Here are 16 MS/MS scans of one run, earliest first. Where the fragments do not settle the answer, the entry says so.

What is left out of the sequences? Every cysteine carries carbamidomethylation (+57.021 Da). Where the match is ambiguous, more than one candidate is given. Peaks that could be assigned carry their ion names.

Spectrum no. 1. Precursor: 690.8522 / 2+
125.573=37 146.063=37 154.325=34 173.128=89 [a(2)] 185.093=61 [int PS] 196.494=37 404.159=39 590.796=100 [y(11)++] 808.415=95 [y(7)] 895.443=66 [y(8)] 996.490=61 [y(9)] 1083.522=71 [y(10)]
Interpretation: SLPSTSSTSSTK(ac)R (prob. 90%)
Protein match: Nuclear factor 1 A-type (Nfia, Q02780) | Protein positions: 288-300

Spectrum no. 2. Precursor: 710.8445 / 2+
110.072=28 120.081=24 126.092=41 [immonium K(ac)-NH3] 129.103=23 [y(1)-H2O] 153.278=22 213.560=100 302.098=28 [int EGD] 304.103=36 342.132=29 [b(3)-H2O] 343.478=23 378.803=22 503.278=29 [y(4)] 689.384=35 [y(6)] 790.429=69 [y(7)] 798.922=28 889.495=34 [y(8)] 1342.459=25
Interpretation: ETEGDVTSVK(ac)DAK (prob. 90%)

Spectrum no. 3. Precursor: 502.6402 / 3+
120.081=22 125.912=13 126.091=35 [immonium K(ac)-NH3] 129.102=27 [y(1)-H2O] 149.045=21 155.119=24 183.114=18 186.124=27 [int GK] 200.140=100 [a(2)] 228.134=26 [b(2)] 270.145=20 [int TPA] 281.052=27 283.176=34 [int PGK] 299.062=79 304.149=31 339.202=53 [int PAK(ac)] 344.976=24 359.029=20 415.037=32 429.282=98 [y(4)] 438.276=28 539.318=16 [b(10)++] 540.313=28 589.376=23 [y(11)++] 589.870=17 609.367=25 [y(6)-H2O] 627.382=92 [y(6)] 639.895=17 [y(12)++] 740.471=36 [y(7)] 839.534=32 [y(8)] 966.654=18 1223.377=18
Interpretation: NITPAK(ac)VIPTPGKK (prob. 90%)
Protein match: Nucleolin (Ncl, P09405) | Protein positions: 97-110

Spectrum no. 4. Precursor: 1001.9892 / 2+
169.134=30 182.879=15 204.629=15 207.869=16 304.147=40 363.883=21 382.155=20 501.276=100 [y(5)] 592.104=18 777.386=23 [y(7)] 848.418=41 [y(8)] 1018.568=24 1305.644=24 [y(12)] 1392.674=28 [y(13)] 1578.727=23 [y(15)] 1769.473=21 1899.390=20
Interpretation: VEPVDASGTEK(ac)AFEPATGR (prob. 90%)
Protein match: 4-trimethylaminobutyraldehyde dehydrogenase (Aldh9a1, Q9JLJ2) | Protein positions: 20-38

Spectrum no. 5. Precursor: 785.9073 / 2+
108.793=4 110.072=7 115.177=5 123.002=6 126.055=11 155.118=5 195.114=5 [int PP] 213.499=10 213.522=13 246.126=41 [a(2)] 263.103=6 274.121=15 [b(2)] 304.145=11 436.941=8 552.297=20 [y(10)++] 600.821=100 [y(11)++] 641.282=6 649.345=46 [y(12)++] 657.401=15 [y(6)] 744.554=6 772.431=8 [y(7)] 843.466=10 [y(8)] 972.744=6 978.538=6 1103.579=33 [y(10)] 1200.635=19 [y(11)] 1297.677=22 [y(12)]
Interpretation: CIPPPYADLGK(ac)AAR (prob. 90%)
Protein match: Non-selective voltage-gated ion channel VDAC2 (Vdac2, Q60930) | Protein positions: 14-27

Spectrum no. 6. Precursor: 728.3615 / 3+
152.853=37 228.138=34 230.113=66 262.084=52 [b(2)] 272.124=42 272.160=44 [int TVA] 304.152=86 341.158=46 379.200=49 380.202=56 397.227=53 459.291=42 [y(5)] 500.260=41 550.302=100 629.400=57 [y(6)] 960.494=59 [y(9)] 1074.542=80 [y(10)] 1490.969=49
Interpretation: TCTTVAFTQVNSEDK(ac)GALAK (prob. 90%)
Protein match: Large ribosomal subunit protein eL8 (Rpl7a, P12970) | Protein positions: 198-217

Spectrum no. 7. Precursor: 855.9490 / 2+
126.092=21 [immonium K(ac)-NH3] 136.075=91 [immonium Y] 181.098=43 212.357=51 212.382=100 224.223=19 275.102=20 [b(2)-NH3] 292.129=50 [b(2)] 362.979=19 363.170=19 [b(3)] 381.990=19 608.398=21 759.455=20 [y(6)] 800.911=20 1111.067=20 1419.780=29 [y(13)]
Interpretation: YQASTSNTVSK(ac)LLEK (prob. 55%); alternatively YQASTSNTVSKLLEK(ac) (prob. 5%)

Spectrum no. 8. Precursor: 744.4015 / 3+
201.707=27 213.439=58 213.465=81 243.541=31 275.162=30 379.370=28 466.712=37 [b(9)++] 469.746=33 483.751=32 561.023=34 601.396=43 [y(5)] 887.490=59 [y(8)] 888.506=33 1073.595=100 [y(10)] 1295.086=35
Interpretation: VAGM(ox)AKPNM(ox)IISVNGDLVTIR (prob. 60%)

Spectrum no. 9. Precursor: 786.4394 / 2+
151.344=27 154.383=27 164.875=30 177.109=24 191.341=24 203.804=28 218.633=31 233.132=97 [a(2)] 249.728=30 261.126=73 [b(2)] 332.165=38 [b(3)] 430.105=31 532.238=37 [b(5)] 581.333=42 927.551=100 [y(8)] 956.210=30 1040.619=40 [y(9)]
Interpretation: M(ox)IAEAIPELK(ac)ASIK (prob. 55%); alternatively M(ox)IAEAIPELKASIK(ac) (prob. 30%)
Protein match: Malate dehydrogenase, mitochondrial (Mdh2, P08249) | Protein positions: 315-328

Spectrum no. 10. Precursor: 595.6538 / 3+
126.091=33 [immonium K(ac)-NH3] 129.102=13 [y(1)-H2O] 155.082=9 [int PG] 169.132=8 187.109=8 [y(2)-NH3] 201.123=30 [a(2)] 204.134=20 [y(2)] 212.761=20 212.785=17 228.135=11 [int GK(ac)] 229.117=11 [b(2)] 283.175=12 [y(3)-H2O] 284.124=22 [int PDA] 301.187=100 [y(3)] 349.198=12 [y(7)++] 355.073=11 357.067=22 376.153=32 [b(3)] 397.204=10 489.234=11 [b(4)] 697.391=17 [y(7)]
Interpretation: DIM(ox)LATGK(ac)LSPDAIPGK (prob. 90%)
Protein match: Fatty acid synthase (Fasn, P19096) | Protein positions: 1568-1584

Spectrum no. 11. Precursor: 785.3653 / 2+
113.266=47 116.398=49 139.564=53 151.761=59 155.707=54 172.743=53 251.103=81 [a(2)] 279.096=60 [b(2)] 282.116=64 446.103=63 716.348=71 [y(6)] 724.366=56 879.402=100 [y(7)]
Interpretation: DYLEK(ac)YYSFGSR (prob. 90%)
Protein match: Nicotinamide N-methyltransferase (Nnmt, O55239) | Protein positions: 19-30

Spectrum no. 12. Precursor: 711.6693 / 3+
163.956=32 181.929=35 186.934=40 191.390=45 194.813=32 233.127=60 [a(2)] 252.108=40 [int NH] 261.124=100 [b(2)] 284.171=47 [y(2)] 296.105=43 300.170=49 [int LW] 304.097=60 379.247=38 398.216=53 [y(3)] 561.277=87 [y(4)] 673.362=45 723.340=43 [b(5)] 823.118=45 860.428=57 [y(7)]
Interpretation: YPYLWLCYNGEIYNHK (prob. 90%)
Protein match: Asparagine synthetase [glutamine-hydrolyzing] (Asns, Q61024) | Protein positions: 67-82

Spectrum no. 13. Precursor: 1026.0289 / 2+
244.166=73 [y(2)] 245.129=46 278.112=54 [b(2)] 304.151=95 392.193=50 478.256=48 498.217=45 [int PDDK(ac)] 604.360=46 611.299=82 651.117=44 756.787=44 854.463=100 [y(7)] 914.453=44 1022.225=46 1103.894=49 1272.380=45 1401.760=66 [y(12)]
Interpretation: YNQPFFVTSLPDDK(ac)IPK (prob. 85%); alternatively YNQPFFVTSLPDDKIPK(ac) (prob. 5%)
Protein match: Tripeptidyl-peptidase 2 (Tpp2, Q64514) | Protein positions: 945-961

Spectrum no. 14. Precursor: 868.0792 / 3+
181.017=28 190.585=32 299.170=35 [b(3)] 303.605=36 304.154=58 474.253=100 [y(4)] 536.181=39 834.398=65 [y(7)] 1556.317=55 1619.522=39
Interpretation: AGK(ac)YEQAIQCYTEAISLCPTEK (prob. 60%)

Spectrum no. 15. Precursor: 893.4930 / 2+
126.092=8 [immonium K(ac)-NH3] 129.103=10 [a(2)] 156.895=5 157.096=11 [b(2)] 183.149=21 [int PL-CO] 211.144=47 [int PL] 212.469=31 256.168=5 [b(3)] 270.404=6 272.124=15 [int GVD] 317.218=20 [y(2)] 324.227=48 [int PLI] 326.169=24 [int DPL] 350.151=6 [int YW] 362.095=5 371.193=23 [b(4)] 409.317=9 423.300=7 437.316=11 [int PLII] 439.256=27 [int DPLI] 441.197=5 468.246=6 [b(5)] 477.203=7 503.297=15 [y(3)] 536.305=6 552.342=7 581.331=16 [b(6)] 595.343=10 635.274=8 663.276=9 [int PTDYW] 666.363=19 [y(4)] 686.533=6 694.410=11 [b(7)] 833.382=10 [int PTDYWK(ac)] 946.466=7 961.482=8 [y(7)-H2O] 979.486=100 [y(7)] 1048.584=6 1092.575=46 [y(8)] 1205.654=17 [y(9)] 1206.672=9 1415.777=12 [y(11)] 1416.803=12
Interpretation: VGVDPLIIPTDYWK(ac)K (prob. 99%)
Protein match: Xaa-Pro aminopeptidase 1 (Xpnpep1, Q6P1B1) | Protein positions: 117-131

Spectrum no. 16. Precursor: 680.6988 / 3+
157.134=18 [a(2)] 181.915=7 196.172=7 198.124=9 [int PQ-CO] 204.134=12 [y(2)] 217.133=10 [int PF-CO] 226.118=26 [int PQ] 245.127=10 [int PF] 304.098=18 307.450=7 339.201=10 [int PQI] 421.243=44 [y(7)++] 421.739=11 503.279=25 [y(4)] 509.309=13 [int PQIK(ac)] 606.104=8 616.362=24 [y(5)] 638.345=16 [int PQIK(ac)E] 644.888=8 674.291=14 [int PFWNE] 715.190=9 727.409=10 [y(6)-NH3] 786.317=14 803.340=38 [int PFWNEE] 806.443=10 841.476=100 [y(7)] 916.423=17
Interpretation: ALPFWNEEIVPQIK(ac)EGK (prob. 85%)
Protein match: Phosphoglycerate mutase 1 (Pgam1, Q9DBJ1) | Protein positions: 163-179

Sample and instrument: Sample species: Mus musculus. Experimental condition: strain: 3T3-L1; material: differentiating adipocyte cells; extract: acetyl-lysine peptide immunoaffinity enrichment. The protease here was trypsin. Spectra were acquired on Q Exactive HF.